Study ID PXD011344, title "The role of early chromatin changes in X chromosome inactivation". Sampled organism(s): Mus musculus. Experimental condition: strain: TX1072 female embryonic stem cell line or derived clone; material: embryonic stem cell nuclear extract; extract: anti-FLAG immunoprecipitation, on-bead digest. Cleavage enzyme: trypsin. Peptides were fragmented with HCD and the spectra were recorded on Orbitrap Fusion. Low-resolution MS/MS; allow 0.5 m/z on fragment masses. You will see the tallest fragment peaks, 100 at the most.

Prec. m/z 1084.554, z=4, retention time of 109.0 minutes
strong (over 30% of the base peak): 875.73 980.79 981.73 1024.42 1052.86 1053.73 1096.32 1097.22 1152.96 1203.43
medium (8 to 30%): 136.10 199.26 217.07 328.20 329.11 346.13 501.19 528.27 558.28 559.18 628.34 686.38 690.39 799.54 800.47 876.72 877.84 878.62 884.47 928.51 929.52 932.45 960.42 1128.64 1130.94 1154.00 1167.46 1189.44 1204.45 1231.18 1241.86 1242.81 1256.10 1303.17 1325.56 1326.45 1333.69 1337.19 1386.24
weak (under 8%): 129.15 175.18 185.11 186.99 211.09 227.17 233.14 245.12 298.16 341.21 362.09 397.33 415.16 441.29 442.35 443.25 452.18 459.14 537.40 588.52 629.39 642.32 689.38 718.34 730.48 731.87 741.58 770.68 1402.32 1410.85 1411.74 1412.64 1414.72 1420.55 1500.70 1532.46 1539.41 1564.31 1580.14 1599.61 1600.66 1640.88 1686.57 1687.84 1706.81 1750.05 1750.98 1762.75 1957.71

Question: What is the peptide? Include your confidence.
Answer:
1. LLTDQAVDKDSFYCSPFTISGSPLPYTFITVEIKGPTQR - very strong, 99%

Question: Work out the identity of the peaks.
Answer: y20++ at 1096.32, y17++ at 980.79, y15++ at 875.73, y19++ at 1052.86, y22++ at 1203.43, y21++ at 1152.96, y18++ at 1024.42, b3 at 328.20, y5 at 558.28, y8 at 928.51, y24++ at 1325.56, y10 at 1128.64, y6 at 686.38, y11 at 1241.86, b14++ at 800.47, y7 at 799.54, y4 at 501.19, y11 isotope at 1242.81, Imm-Y at 136.10, y8 isotope at 929.52, y5 isotope at 559.18, b12 at 1333.69, a2 at 199.26, b6 at 642.32, b2 at 227.17, a4 at 415.16, b7 at 741.58, y26++ at 1420.55, y1 at 175.18, b4 at 443.25, b26-H2O++ at 1414.72, y15 at 1750.05, y15 isotope at 1750.98